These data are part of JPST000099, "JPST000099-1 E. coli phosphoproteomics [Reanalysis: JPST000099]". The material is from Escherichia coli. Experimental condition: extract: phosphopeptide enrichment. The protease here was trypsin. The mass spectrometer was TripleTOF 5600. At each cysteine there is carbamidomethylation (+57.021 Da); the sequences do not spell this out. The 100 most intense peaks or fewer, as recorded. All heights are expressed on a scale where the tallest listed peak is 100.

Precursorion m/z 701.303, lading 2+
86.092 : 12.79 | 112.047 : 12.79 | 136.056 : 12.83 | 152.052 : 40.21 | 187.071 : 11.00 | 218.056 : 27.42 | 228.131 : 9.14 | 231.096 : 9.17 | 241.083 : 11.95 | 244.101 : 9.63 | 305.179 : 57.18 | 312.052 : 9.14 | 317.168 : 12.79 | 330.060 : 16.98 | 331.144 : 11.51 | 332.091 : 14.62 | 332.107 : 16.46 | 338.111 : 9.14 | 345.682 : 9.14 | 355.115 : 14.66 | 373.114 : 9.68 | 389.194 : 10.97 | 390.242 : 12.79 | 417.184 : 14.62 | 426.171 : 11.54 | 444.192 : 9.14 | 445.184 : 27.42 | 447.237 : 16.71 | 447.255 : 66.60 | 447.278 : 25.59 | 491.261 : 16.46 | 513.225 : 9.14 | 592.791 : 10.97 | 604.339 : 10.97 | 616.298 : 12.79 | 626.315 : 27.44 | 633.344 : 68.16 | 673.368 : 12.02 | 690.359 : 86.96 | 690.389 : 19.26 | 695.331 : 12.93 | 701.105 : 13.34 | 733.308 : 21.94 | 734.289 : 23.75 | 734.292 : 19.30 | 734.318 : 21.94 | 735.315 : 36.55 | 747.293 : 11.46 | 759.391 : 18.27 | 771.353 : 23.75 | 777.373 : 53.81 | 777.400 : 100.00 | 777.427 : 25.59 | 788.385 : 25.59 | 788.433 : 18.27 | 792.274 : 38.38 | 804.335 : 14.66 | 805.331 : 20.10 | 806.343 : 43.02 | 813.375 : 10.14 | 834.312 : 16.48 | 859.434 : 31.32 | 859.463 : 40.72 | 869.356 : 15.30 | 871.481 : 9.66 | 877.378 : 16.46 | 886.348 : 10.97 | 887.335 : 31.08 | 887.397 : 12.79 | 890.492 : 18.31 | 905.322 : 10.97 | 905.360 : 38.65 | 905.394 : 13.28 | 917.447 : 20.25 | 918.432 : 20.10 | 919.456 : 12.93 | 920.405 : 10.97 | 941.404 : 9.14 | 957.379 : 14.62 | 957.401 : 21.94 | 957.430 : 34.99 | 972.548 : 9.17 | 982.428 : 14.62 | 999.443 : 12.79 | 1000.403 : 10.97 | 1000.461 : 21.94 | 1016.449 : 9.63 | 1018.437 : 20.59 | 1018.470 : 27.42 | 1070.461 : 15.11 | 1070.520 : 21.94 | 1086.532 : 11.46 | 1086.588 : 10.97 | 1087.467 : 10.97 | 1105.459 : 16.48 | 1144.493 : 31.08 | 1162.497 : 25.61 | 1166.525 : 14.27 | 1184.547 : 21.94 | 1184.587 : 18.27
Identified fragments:
| m/z | ion |
|---|---|
| 305.18 | y3+ +SAK |
| 491.26 | y4+ +W |
| 604.34 | y5+ +L |
| 771.35 | y6+ +S[Phospho] |
| 886.35 | y7+ +D |
| 957.40 | y8+ +A |
| 1184.55 | y10+ +NL |
| 218.06 | b2+ +GC |
| 332.11 | b3+ +N |
| 445.18 | b4+ +L |
| 673.37 | y6-H3PO4+ |
| 788.39 | y7-H3PO4+ |
| 869.36 | y7-NH3+ |
| 859.43 | y8-H3PO4+ |
| 1086.53 | y10-H3PO4+ |
| 1166.53 | y10-H2O+ |
| 999.44 | b9-H3PO4+ |
Best hit: GCNLADS[Phospho]LWSAK
Estimated confidence: 99%
Chemical formula: C56H89N16O22PS
Theoretical neutral mass: 1400.5796 Da
Matched intensity: 17%
Cleavages seen: 8 of 11
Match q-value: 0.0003
Precursor neutral mass: 1400.591 Da